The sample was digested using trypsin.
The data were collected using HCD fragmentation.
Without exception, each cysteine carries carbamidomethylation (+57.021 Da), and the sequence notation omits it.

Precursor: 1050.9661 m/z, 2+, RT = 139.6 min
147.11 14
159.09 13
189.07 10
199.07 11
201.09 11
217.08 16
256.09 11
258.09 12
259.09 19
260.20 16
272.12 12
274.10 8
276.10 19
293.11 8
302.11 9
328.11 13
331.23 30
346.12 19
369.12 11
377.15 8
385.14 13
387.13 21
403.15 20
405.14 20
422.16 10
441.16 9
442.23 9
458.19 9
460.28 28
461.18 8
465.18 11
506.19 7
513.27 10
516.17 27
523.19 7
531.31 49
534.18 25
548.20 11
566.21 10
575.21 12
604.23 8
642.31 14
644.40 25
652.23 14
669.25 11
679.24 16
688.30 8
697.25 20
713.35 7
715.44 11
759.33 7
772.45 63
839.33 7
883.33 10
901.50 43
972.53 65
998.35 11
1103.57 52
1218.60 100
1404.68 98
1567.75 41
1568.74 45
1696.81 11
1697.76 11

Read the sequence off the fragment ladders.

The precursor has m/z 1050.9661 and charge 2+, which gives a neutral mass of 2099.918 Da.

y series, read from the C-terminus, starting from water plus a proton (19.018):
y1 147.11: +128.09 = K
y2 260.20: +113.09 = L/I
y3 331.23: +71.03 = A
y4 460.28: +129.05 = E
y5 531.31: +71.03 = A
y6 644.40: +113.09 = L/I
y7 715.44: +71.04 = A
y8 772.45: +57.01 = G
y9 901.50: +129.05 = E
y10 972.53: +71.03 = A
y11 1103.57: +131.04 = M
y12 1218.60: +115.03 = D
y13 1404.68: +186.08 = W
y14 1567.75: +163.07 = Y
What remains between the final y ion and the whole peptide (MH+)? 533.17 = residues left unassigned

Starting from a proton (1.007), the b series reads from the N-terminus:
b2 189.07: +188.06 = a gap (could be G + M, or S + T, in either order)
b3 276.10: +87.03 = S
b4 405.14: +129.04 = E
b5 534.18: +129.04 = E
b6 697.25: +163.07 = Y
b7 883.33: +186.08 = W
b8 998.35: +115.02 = D

Sequence with mass gaps: [gap 188.06]SEEYWDMAEGALAEALK. Any L could be I.

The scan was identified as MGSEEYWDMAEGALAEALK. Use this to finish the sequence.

188.06: MG, 188.062 by calculation
The peptide's calculated mass is 2099.918 Da.

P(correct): 0.99
Fragment matches:
1218.60: y(12)
1404.68: y(13)
972.53: y(10)
772.45: y(8)
1103.57: y(11)
531.31: y(5)
1568.74: y(14) 13C
901.50: y(9)
1567.75: y(14)
331.23: y(3)
460.28: y(4)
516.17: b(5)-H2O
534.18: b(5)
644.40: y(6)
387.13: b(4)-H2O
697.25: b(6)
405.14: b(4)
403.15: int GSEE
259.09: int EE
276.10: b(3)
346.12: int SEE
679.24: b(6)-H2O
260.20: y(2)
217.08: int SE
147.11: y(1)
159.09: imm W
328.11: int SEE-H2O
258.09: b(3)-H2O
272.12: int AEA
715.44: y(7)
998.35: b(8)
465.18: int YWD
201.09: int AE
256.09: int GSE-H2O
199.07: int SE-H2O
422.16: int EEY
883.33: b(7)
189.07: b(2)
302.11: int WD
293.11: int EY
274.10: int GSE
377.15: a(4)
506.19: a(5)